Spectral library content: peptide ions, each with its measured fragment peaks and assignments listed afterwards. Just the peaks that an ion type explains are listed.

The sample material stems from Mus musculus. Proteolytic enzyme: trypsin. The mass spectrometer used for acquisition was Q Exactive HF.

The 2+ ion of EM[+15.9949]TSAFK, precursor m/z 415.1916
130.0863  97% [y_1-17]; 147.1127  95% [y_1]; 213.0867  36% [b_2-64]
259.0746  73% [b_2-18]; 294.1806  86% [y_2]; 365.2183  39% [y_3]
452.2504  100% [y_4]; 535.2880  24% [y_5-18]; 553.2984  90% [y_5]
Est. probability: 0.99

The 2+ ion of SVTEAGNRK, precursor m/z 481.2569
130.0864  3% [y_1-17]; 147.1129  3% [y_1]; 159.1129  100% [a_2]
187.1077  30% [b_2]; 203.1026  16% [internal TE-28]; 213.0868  4% [internal TE-18]
231.0978  13% [internal TE]; 270.1442  5% [b_3-18]; 273.1609  3% [y_5^2]
288.1552  7% [b_3]; 302.1342  3% [internal TEA]; 328.6779  6% [y_6-18^2]
337.6823  2% [y_6^2]; 379.2012  2% [y_7-18^2]; 388.2058  18% [y_7^2]
399.1860  2% [b_4-18]; 457.2514  2% [y_4-17]; 472.2505  2% [p-18^2]
474.2785  21% [y_4]; 528.2889  3% [y_5-17]; 545.3157  54% [y_5]
656.3463  3% [y_6-18]; 657.3335  1% [y_6-17]; 674.3578  28% [y_6]
757.3933  4% [y_7-18]; 758.3823  6% [y_7-17]; 775.4058  78% [y_7]
Est. probability: 0.99

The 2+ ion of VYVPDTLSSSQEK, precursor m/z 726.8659
136.0758  51% [imm. Y]; 185.0927  5% [internal PD-28]; 213.0885  12% [internal PD]
235.1442  80% [a_2]; 263.1390  98% [b_2]; 314.1344  9% [internal PDT]
362.2077  6% [b_3]; 386.2047  4% [y_3-18]; 427.2180  4% [internal PDTL]
475.2180  6% [internal YVPD]; 491.2451  4% [y_4]; 537.2619  5% [y_10-18^2]
546.2654  20% [y_10^2]; 578.2783  10% [y_5]; 595.7968  3% [y_11^2]
665.3115  21% [y_6]; 778.3938  11% [y_7]; 879.4410  17% [y_8]
976.4529  3% [y_9-18]; 994.4673  14% [y_9]; 1073.5077  7% [y_10-18]
1091.5219  100% [y_10]; 1190.5945  6% [y_11]
Est. probability: 0.99

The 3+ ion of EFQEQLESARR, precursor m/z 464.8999
175.1187  49% [y_1]; 245.1482  20% [y_4^2]; 249.1229  41% [a_2]
259.1072  28% [b_2-18]; 309.6690  16% [y_5^2]; 366.2113  47% [y_6^2]
387.1657  20% [b_3-18]; 421.7271  27% [y_7-17^2]; 430.2399  42% [y_7^2]
472.2628  23% [y_4-17]; 485.7561  38% [y_8-18^2]; 494.7616  85% [y_8^2]
549.7859  18% [y_9-18^2]; 550.2778  100% [y_9-17^2]; 558.7906  59% [y_9^2]
601.3048  19% [y_5-17]; 618.3281  9% [y_5]; 714.3879  14% [y_6-17]
Est. probability: 0.99